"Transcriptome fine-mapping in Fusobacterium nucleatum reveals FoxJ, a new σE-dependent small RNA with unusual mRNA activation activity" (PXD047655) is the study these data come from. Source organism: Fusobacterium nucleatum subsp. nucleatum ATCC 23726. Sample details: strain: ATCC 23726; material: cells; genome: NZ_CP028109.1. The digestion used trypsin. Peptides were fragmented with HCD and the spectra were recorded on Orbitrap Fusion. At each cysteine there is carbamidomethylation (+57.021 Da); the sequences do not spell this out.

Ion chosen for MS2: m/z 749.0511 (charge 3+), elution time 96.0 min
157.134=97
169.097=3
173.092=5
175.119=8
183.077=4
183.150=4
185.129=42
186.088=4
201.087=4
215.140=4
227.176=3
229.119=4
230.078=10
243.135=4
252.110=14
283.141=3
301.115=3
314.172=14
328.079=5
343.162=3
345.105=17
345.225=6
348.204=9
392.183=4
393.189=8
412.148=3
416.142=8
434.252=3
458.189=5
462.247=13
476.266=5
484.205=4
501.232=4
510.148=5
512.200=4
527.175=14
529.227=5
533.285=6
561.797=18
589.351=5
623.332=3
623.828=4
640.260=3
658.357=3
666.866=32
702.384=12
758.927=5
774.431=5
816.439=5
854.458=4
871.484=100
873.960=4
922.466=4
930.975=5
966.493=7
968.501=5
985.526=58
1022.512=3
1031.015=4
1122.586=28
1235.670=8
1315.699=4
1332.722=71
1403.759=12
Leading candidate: AIEANN(+0.98)DLAPLHNPANLMGIR (confidence 90%); alternatively AIEAN(+0.98)NDLAPLHNPANLMGIR (confidence 10%)
Formula: C96H157N29O31S
Precursor error: -0.3 ppm
Explained intensity: 89%
Protein: Acetate kinase (ackA, Q8RED7)
Organism: Fusobacterium nucleatum
Precursor neutral mass: 2244.131 Da
Matched peaks, assuming the first: 157.134 [a2] | 169.097 [AP internal] | 173.092 [EA-CO internal] | 175.119 [y1] | 183.077 [EA-H2O internal] | 185.129 [b2] | 186.088 [AN internal] | 201.087 [EA internal] | 215.140 [IE-CO internal] | 229.119 [DL internal] | 230.078 [NN(+0.98) internal] | 243.135 [IE internal] | 252.110 [HN internal] | 283.141 [NPA internal] | 301.115 [ANN(+0.98) internal] | 314.172 [b3] | 345.105 [NN(+0.98)D internal] | 345.225 [y3] | 348.204 [PLH internal] | 416.142 [ANN(+0.98)D internal] | 458.189 [NN(+0.98)DL internal] | 462.247 [PLHN internal] | 476.266 [y4] | 561.797 [y10++] | 589.351 [y5] | 658.357 [y12-NH3++] | 666.866 [y12++] | 702.384 [y13++] | 758.927 [y14++] | 774.431 [y7] | 816.439 [y15++] | 854.458 [y8-NH3] | 871.484 [y8] | 873.960 [y16++] | 922.466 [y17-NH3++] | 930.975 [y17++] | 966.493 [y18++] | 968.501 [y9-NH3] | 985.526 [y9] | 1031.015 [y19++] | 1122.586 [y10] | 1235.670 [y11] | 1315.699 [y12-NH3] | 1332.722 [y12] | 1403.759 [y13]